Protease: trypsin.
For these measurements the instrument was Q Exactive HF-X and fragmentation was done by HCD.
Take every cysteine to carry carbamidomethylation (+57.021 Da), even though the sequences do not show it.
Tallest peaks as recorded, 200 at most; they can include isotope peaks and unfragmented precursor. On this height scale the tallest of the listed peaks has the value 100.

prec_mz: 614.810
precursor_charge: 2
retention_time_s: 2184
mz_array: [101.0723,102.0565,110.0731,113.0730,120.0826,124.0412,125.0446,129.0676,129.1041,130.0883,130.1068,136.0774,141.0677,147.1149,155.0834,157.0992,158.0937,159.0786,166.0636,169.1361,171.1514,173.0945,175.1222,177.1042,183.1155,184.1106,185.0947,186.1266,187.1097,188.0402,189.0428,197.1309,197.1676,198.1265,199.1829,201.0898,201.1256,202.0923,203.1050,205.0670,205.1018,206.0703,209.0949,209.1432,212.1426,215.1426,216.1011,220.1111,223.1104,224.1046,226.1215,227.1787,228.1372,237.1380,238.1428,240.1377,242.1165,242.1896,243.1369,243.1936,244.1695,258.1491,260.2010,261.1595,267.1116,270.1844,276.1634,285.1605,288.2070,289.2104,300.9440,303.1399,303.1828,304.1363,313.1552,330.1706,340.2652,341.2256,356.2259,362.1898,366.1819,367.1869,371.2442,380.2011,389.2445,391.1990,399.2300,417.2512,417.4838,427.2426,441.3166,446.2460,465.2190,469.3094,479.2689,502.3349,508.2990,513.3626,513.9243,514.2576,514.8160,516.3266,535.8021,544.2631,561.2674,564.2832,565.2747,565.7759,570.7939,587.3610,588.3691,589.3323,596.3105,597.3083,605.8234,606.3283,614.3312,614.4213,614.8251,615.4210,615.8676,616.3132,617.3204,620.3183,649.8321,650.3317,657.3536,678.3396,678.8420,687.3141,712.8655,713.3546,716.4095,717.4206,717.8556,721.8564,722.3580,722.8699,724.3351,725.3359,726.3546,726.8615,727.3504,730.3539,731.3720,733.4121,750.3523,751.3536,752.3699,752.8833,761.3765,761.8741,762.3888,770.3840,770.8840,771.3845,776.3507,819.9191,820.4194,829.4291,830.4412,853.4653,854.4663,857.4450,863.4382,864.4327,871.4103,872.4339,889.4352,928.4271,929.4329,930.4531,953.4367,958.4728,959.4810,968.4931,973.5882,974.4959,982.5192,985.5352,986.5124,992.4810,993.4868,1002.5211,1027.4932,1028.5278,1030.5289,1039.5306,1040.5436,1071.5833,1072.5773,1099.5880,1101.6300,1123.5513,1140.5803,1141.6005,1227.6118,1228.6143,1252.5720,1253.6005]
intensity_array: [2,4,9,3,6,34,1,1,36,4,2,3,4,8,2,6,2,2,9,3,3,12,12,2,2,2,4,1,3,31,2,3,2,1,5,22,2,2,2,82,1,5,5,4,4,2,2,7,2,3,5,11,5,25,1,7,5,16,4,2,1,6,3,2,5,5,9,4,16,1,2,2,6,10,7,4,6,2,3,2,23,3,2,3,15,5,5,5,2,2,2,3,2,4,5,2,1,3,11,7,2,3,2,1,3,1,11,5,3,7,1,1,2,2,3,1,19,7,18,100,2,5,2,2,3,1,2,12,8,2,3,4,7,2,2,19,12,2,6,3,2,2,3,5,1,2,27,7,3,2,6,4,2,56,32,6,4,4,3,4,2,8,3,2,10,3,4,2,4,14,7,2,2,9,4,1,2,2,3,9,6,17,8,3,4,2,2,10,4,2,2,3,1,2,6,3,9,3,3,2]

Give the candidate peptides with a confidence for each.
* VHEIPFDSER (confidence 99%)

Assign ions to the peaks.
  102.0565 immonium E
  110.0731 immonium H
  120.0826 immonium F
  158.0937 y1-NH3
  175.1222 y1
  209.1432 a2
  237.1380 b2
  238.1428 b2 M+1
  366.1819 b3
  367.1869 b3 M+1
  391.1990 y3
  479.2689 b4
  565.2747 y9++
  565.7759 y9++ M+1
  750.3523 y6
  751.3536 y6 M+1
  863.4382 y7
  992.4810 y8
  993.4868 y8 M+1
  1228.6143 p
Probable second peptide in the scan: GM[Oxidation]VPSGASTGEHEAVELR (3+), giving b2 205.0670, y2 288.2070, b3 304.1363, y3 417.2512, y5 587.3610, y7 853.4653, y9 1039.5306, y10 1140.5803, y11 1227.6118